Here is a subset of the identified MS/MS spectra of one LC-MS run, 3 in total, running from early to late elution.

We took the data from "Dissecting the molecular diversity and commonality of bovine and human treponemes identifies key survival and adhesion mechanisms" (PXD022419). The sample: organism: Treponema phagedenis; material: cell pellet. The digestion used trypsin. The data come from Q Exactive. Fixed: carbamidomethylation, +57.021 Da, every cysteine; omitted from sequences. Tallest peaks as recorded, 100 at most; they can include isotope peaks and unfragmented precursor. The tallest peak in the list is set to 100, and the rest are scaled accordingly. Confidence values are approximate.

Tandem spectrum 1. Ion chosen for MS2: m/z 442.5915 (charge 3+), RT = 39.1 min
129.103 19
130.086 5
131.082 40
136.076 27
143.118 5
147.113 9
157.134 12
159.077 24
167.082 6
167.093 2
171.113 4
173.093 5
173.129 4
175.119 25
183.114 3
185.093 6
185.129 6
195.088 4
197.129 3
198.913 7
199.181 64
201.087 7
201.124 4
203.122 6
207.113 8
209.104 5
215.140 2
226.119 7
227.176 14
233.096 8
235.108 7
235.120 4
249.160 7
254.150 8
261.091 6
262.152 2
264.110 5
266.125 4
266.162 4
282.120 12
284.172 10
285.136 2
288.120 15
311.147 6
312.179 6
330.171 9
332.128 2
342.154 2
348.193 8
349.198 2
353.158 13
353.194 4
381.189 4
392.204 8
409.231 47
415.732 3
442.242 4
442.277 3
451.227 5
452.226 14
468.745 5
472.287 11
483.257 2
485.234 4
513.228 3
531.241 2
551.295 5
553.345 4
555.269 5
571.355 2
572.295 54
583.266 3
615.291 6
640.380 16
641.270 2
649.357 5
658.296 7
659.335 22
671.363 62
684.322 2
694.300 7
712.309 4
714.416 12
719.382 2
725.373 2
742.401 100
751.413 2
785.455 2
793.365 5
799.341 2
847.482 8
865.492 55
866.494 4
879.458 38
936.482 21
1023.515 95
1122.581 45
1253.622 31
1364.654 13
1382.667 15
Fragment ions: y1-H2O at 129.103 | y1-NH3 at 130.086 | imm(Y) at 136.076 | y1 at 147.113 | a2 at 157.134 | b2 at 185.129 | y2-H2O at 266.162 | y2 at 284.172 | y6-NH3 2+ at 312.179 | b3 at 348.193 | b3 iso1 at 349.198 | y5 at 553.345 | y6 at 640.380 | y7-NH3 at 751.413 | y8-H2O at 847.482 | y8 at 865.492 | y8 iso1 at 866.494
Top candidate: IAYLPQSGIVHK - 90%
Chemical formula: C62H100N16O16
Calculated mass: 1324.7503 Da

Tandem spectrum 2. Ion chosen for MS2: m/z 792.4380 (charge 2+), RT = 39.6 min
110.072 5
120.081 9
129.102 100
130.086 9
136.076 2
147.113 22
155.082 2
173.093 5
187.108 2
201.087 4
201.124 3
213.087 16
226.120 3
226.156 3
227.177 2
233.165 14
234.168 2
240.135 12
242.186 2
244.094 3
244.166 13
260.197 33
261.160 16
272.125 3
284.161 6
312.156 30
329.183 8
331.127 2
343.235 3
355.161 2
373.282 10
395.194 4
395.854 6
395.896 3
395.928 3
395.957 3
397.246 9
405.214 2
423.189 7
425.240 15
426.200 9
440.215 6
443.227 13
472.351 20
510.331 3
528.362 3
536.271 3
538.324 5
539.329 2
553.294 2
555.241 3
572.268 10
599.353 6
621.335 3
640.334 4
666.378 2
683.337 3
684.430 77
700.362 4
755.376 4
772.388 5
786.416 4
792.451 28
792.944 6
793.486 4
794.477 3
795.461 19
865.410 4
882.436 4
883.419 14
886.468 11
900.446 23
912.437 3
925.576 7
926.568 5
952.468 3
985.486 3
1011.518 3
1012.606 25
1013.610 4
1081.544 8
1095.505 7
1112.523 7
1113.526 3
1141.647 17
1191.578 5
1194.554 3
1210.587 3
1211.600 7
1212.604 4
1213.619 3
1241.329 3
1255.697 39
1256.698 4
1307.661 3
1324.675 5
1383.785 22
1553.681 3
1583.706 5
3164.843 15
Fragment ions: y1-H2O at 129.102 | y1-NH3 at 130.086 | y1 at 147.113 | a2 at 173.093 | b2 at 201.087 | int SL at 201.124 | int PD at 213.087 | int QP at 226.120 | int IL at 227.177 | y2-H2O at 242.186 | int NE at 244.094 | y2 at 260.197 | b3-NH3 at 312.156 | b3 at 329.183 | int NES at 331.127 | y3 at 373.282 | int PDVI at 425.240 | b4-NH3 at 426.200 | int QPDV at 440.215 | b4 at 443.227 | y4 at 472.351 | int PDVIL at 538.324 | int PDVIL iso1 at 539.329 | b5-NH3 at 555.241 | b5 at 572.268 | y6 at 684.430 | b7 at 772.388 | y7-H2O at 794.477 | y7-NH3 at 795.461 | b8-H2O at 882.436 | b8-NH3 at 883.419 | b8 at 900.446 | y8 at 925.576 | y9 at 1012.606 | y9 iso1 at 1013.610 | b10-NH3 at 1095.505 | b10 at 1112.523 | b10 iso1 at 1113.526 | y10 at 1141.647 | b11-NH3 at 1194.554 | b11 at 1211.600 | b11 iso1 at 1212.604 | y11 at 1255.697 | y11 iso1 at 1256.698 | b12-NH3 at 1307.661 | b12 at 1324.675 | y12 at 1383.785
Top candidate: AEKNESLQPDVILK - 99%
Chemical formula: C69H118N18O24
Calculated mass: 1582.8566 Da

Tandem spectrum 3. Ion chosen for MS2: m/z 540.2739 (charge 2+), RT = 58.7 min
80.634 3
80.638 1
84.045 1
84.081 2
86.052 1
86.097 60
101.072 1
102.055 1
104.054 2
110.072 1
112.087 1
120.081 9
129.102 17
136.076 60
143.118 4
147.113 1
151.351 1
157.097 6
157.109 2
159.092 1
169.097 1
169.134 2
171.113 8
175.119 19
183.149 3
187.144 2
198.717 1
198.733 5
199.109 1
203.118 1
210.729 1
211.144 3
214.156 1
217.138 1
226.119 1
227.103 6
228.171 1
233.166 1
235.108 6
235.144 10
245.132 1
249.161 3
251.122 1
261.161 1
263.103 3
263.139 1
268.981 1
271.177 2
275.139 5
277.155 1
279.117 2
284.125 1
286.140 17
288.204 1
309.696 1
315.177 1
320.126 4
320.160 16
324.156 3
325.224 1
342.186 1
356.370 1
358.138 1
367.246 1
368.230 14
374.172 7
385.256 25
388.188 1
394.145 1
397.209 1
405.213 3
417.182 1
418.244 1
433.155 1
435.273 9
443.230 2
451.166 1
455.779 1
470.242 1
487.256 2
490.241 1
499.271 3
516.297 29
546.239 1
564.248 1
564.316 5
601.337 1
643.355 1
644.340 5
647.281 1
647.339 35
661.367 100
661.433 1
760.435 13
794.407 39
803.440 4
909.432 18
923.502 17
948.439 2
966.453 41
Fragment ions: imm(L/I) at 86.097 | imm(M) at 104.054 | imm(R-NH3) at 112.087 | imm(F) at 120.081 | a2 at 143.118 | y1-H2O at 157.109 | b2 at 171.113 | y1 at 175.119 | int PI-CO at 183.149 | int PI at 211.144 | int DF-CO at 235.108 | int FM-CO at 251.122 | int DF at 263.103 | y2-NH3 at 271.177 | int FM at 279.117 | b3 at 286.140 | y2 at 288.204 | int GDF at 320.126 | int MPI at 342.186 | y3-H2O at 367.246 | y3-NH3 at 368.230 | y3 at 385.256 | int DFM at 394.145 | int GDFM at 451.166 | y4-NH3 at 499.271 | y4 at 516.297 | b5-H2O at 546.239 | b5 at 564.248 | y5 at 647.339 | y6 at 794.407 | y7 at 909.432 | y8-H2O at 948.439 | y8 at 966.453
Top candidate: LGDFMMPIR - 99%
Chemical formula: C48H78N12O12S2
Calculated mass: 1078.5304 Da
Further peaks fit a co-eluting peptide: GVYVPEFLR/2 at m/z 540.30, with b2 at 157.097 | b3 at 320.160 | y3 at 435.273 | y4 at 564.316 | y5 at 661.367 | y6 at 760.435 | y7 at 923.502